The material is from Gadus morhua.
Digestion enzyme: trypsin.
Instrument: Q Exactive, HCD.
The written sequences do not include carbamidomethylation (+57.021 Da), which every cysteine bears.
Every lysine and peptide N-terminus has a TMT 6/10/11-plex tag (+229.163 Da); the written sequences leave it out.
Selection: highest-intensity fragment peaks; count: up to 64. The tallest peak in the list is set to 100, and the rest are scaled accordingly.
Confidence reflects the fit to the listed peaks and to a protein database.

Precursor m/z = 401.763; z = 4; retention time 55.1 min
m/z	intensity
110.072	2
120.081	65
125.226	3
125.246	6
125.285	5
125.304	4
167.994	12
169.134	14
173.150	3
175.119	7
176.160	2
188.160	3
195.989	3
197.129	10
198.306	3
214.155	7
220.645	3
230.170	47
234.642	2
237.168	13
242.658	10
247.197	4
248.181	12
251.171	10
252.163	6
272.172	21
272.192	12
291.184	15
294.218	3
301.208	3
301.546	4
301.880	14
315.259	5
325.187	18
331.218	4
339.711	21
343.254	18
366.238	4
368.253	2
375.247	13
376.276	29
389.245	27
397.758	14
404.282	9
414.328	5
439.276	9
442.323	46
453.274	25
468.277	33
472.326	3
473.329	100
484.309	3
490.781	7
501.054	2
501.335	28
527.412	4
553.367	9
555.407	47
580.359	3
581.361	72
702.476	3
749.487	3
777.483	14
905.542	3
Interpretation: THLPVQLIPK
Certainty: confident, 99%
Close rivals: none
Mods: only the fixed ones; Molecular formula: C70[13C]8H132N16[15N]2O17; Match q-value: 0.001; Neutral mass: 1603.023 Da
Fragment matches:
110.072	2	imm. H
120.081	65	?
125.226	3	?
125.246	6	?
125.285	5	?
125.304	4	?
167.994	12	?
169.134	14	PV-CO internal
173.150	3	?
175.119	7	?
176.160	2	?
188.160	3	?
195.989	3	?
197.129	10	PV internal
198.306	3	?
214.155	7	?
220.645	3	?
230.170	47	tag ion
234.642	2	b2^2
237.168	13	y2^2
242.658	10	?
247.197	4	?
248.181	12	?
251.171	10	?
252.163	6	?
272.172	21	?
272.192	12	?
291.184	15	b3^2
294.218	3	?
301.208	3	?
301.546	4	?
301.880	14	?
315.259	5	?
325.187	18	PVQ internal
331.218	4	b1
339.711	21	b4^2
343.254	18	?
366.238	4	?
368.253	2	?
375.247	13	?
376.276	29	y1
389.245	27	b5^2
397.758	14	?
404.282	9	?
414.328	5	?
439.276	9	?
442.323	46	?
453.274	25	b6^2
468.277	33	b2
472.326	3	?
473.329	100	y2
484.309	3	?
490.781	7	?
501.054	2	?
501.335	28	?
527.412	4	?
553.367	9	a3
555.407	47	?
580.359	3	?
581.361	72	b3
702.476	3	?
749.487	3	a5
777.483	14	b5
905.542	3	b6